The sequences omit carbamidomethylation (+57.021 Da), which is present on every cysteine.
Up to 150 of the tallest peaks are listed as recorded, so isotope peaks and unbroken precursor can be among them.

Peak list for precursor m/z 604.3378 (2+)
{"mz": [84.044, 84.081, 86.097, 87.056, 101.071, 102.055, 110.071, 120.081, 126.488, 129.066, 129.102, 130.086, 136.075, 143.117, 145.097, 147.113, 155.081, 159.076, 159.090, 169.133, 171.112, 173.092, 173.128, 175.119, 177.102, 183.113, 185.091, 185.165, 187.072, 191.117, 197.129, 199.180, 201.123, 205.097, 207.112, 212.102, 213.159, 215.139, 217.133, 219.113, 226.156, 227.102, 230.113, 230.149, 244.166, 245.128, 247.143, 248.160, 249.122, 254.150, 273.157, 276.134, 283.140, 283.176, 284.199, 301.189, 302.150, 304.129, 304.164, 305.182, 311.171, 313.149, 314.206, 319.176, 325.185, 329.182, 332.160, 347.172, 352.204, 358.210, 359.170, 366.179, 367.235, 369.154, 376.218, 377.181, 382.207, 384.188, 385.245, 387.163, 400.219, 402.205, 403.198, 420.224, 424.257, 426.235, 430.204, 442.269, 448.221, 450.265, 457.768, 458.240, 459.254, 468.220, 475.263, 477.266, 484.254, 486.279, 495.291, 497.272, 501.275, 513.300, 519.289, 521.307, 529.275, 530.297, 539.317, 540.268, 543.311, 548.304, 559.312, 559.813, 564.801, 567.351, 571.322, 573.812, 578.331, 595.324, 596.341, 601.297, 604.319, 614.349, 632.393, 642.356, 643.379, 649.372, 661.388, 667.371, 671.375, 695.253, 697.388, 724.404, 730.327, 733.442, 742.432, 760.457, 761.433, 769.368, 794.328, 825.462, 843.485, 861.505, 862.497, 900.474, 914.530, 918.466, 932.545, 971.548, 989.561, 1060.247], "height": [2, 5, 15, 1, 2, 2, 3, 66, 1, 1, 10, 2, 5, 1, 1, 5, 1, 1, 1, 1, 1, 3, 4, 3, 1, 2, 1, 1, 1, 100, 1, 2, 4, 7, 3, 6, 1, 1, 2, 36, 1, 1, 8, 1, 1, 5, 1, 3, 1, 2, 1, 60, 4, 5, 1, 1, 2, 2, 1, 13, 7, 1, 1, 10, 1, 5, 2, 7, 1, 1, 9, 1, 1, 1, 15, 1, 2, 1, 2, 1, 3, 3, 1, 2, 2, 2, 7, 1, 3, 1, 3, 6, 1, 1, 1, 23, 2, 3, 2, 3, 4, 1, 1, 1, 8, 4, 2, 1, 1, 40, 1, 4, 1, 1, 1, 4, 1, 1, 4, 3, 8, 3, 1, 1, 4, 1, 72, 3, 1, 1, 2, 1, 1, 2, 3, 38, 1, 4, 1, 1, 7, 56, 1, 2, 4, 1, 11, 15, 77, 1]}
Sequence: AFGATVIATAGTK
Estimated probability: 99%
Alternative assignments: none in contention
Chemical formula: C54H90N14O17 | Calculated monoisotopic mass: 1206.6608 Da | Bond coverage: 11 of 12 | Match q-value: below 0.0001 | Source protein: Enoyl reductase (ER) domain-containing protein (SMACR_01624, A0A8S9A326) | Residues: 164-176
Annotated peaks: a2 191.117, y11 989.561, y7 661.388, imm(F) 120.081, b3 276.134, y9 861.505, y6 548.304, y8 760.457, b2 219.113, y5 477.266, imm(L/I) 86.097, y4 376.218, y11-H2O 971.548, y3 305.182, y10 932.545, y1-H2O 129.102, a4 319.176, b6-H2O 529.275, internal GAT 230.113, internal FG 205.097, b5-H2O 430.204, b4 347.172, internal GAT-H2O 212.102, y1 147.113, imm(K-NH3) 84.081, internal GATV 329.182, y7-H2O 643.379, y12-H2O²⁺ 559.813, internal TV-CO 173.128, y6-H2O 530.297, internal TV 201.123, y10-H2O 914.530, internal AT 173.092, y11-H2O²⁺ 486.279, y10-H2O²⁺ 457.768, y2 248.160, b5 448.221, y1-NH3 130.086, internal ATVI 385.245, a5 420.224, internal TV-H2O 183.113, internal GA-CO 101.071, y5-H2O 459.254, internal VI-CO 185.165, internal FGAT 377.181, internal GT 159.076, internal GA 129.066, y4-H2O 358.210, internal TVI 314.206, internal FG-CO 177.102, internal VI 213.159, y2-H2O 230.149, b7-H2O 642.356, internal VIA 284.199, internal AT-H2O 155.081, internal AT-CO 145.097

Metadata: The specimen is from Sordaria macrospora. Recorded for this sample: strain: R19027 (wild type); genotype: wild type; genome: PRJNA391581; material: mycelium; time: 7 days; medium: BMM liquid medium; method: trypsin digestion, pH 8. Cleavage enzyme: trypsin.